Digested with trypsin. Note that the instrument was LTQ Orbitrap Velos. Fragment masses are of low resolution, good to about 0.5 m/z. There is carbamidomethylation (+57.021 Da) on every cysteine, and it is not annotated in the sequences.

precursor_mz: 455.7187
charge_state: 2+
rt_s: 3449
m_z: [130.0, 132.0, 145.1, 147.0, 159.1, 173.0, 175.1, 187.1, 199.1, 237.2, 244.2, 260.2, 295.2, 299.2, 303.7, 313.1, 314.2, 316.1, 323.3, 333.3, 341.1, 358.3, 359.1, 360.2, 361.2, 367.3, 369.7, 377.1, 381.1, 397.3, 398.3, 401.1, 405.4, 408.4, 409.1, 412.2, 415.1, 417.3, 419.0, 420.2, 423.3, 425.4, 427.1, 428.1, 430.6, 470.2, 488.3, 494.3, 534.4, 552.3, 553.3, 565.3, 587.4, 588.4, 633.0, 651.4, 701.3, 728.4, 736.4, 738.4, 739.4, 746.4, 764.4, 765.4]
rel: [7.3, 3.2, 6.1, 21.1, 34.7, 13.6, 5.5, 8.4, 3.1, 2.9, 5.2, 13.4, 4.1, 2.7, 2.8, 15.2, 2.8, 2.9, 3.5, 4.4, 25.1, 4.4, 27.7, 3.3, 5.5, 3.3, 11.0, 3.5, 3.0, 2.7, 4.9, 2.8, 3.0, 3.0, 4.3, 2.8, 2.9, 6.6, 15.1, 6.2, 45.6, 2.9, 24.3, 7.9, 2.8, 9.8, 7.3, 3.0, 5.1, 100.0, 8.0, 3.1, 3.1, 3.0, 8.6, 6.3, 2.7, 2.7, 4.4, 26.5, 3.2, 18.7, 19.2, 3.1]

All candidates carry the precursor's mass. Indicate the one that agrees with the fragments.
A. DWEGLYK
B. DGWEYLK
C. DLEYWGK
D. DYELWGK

DGWEYLK, labeled B.

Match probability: 0.99
Marked peaks: 147.0 = y1 +K | 260.2 = y2 +L | 423.3 = y3 +Y | 552.3 = y4 +E | 738.4 = y5 +W | 369.7 = y5++ | 173.0 = b2 +DG | 359.1 = b3 +W | 488.3 = b4 +E | 764.4 = b6 +YL | 534.4 = y4-H2O | 341.1 = b3-H2O | 470.2 = b4-H2O | 746.4 = b6-H2O | 145.1 = a2 | 159.1 = Imm-W | 360.2 = b3 M+1 | 553.3 = y4 M+1 | 739.4 = y5 M+1 | 765.4 = b6 M+1